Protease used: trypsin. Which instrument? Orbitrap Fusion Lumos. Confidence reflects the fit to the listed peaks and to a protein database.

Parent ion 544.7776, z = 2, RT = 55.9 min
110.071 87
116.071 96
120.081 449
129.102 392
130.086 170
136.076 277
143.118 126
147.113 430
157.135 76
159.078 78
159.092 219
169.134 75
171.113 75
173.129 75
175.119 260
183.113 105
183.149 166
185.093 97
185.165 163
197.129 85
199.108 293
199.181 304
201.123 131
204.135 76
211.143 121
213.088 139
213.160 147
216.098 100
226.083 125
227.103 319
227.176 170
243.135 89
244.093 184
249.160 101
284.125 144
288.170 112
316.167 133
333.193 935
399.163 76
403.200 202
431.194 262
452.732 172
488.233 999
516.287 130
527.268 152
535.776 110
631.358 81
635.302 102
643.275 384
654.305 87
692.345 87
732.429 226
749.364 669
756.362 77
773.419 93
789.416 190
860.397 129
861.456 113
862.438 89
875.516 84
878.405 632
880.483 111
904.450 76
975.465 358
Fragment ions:
120.081  F immonium
129.102  y1-18
130.086  y1-17
147.113  y1
159.092  W immonium
183.149  a2
185.093  internal-PD-28
199.108  internal-PE-28
211.143  b2
213.088  internal-PD
227.103  internal-PE
284.125  internal-PEG
316.167  y2-17
333.193  y2
431.194  y3-17
488.233  y8^2
527.268  y4-18
535.776  parent-18^2
643.275  internal-PEGFPD
692.345  y5
749.364  y6
756.362  b7
860.397  y7-18
878.405  y7
975.465  y8
Best candidate: IPEGFPDWK (very strong)
Modifications: none
Molecular formula: C53H73N11O14
Calculated monoisotopic mass: 1087.5338 Da
Matched intensity: 61%
Bonds covered: 6 of 8
Precursor neutral mass: 1087.541 Da
Order not fixed by the main ion series: F5-D7